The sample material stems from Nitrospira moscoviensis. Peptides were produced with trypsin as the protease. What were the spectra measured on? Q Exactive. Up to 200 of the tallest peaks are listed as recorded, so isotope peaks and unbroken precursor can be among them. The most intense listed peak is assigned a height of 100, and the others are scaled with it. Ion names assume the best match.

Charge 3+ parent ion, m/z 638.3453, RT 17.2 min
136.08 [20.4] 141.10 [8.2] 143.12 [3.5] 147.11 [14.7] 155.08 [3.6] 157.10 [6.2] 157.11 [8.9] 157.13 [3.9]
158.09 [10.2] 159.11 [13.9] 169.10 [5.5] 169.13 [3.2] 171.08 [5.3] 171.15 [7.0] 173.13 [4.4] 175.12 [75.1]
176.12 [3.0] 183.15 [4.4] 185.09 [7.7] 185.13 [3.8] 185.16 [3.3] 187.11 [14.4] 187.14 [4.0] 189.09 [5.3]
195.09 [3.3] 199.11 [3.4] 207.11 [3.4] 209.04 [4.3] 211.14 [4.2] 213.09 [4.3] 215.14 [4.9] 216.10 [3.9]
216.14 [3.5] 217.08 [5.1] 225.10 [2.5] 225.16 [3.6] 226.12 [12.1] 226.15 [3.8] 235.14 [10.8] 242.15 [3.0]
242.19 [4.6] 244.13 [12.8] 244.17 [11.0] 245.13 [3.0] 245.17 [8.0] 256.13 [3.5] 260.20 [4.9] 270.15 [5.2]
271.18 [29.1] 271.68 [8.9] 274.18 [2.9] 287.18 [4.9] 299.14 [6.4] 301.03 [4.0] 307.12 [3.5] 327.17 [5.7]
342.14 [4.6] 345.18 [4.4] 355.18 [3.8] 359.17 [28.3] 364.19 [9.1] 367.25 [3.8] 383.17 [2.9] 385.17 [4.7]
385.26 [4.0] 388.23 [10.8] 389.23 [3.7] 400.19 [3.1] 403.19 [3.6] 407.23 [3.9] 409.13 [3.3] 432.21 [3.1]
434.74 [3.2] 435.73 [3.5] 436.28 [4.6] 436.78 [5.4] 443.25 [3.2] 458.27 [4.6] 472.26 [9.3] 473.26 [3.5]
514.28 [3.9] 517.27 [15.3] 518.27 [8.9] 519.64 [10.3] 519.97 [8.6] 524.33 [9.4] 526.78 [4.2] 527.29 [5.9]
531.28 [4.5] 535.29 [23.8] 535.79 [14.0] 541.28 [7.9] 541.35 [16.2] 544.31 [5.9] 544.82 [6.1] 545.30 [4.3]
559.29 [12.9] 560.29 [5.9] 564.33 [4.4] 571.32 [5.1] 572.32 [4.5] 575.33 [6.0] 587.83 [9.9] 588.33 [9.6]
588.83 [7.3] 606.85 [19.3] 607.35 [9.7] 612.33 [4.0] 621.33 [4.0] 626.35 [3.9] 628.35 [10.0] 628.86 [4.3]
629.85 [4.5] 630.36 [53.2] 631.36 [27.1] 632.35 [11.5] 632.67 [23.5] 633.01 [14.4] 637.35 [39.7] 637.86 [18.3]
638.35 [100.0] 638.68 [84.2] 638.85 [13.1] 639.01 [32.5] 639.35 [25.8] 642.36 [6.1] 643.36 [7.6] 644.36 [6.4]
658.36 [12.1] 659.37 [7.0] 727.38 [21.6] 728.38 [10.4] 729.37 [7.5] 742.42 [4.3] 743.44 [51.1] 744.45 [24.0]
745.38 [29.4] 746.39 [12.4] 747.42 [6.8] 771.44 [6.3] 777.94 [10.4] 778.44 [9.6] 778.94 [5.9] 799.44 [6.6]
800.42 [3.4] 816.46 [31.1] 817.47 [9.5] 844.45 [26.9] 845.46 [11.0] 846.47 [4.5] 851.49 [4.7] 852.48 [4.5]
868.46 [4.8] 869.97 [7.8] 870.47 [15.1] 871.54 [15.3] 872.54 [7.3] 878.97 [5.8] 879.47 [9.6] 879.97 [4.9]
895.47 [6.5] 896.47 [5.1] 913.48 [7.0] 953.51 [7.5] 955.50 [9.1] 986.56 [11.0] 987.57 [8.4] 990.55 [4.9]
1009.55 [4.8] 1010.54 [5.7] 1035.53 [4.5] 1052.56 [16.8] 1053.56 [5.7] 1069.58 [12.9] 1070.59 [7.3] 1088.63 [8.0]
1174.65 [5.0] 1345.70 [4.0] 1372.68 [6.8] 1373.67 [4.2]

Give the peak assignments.
157.10 [PS-CO internal], 157.11 [y1-H2O], 158.09 [y1-NH3], 175.12 [y1], 176.12 [y1 isotope], 183.15 [PL-CO internal], 185.09 [PS internal], 211.14 [PL internal], 216.10 [NT internal], 271.18 [y4^2+], 271.68 [y4^2+ isotope], 299.14 [PSN internal], 342.14 [b3-NH3], 359.17 [b3], 364.19 [b7-H2O^2+], 367.25 [PLR internal], 434.74 [y7-NH3^2+], 443.25 [y7^2+], 472.26 [b4], 473.26 [b4 isotope], 524.33 [y4-NH3], 526.78 [y9-NH3^2+], 535.29 [y9^2+], 535.79 [y9^2+ isotope], 541.28 [b5-H2O], 541.35 [y4], 559.29 [b5], 560.29 [b5 isotope], 628.35 [y11^2+], 632.35 [precursor-H2O^3+], 632.67 [precursor-NH3^3+], 633.01 [precursor-NH3^3+ isotope], 638.35 [precursor^3+], 638.68 [precursor^3+ isotope], 639.01 [precursor^3+ 2nd isotope], 639.35 [precursor^3+ 3rd isotope], 658.36 [b6], 727.38 [b7-H2O], 728.38 [b7-H2O isotope], 745.38 [b7], 771.44 [y6], 777.94 [y14^2+], 778.44 [y14^2+ isotope], 778.94 [y14^2+ 2nd isotope], 816.46 [a8], 817.47 [a8 isotope], 844.45 [b8], 845.46 [b8 isotope], 868.46 [y7-NH3], 869.97 [b16^2+], 870.47 [y16-NH3^2+], 878.97 [y16^2+], 879.47 [y16^2+ isotope], 879.97 [y16^2+ 2nd isotope], 955.50 [y8-NH3], 1010.54 [b10-H2O], 1052.56 [y9-NH3], 1053.56 [y9-NH3 isotope], 1069.58 [y9], 1070.59 [y9 isotope], 1372.68 [b13]

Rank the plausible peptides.
RSDISVSVPSNTEPLRR [99%]
Probably co-isolated: VSTDKILENVR (2+), giving 187.11 [b2], 388.23 [y3], 403.19 [b4], 517.27 [y4], 531.28 [b5], 630.36 [y5], 644.36 [b6], 743.44 [y6], 871.54 [y7], 986.56 [y8], 1174.65 [y10]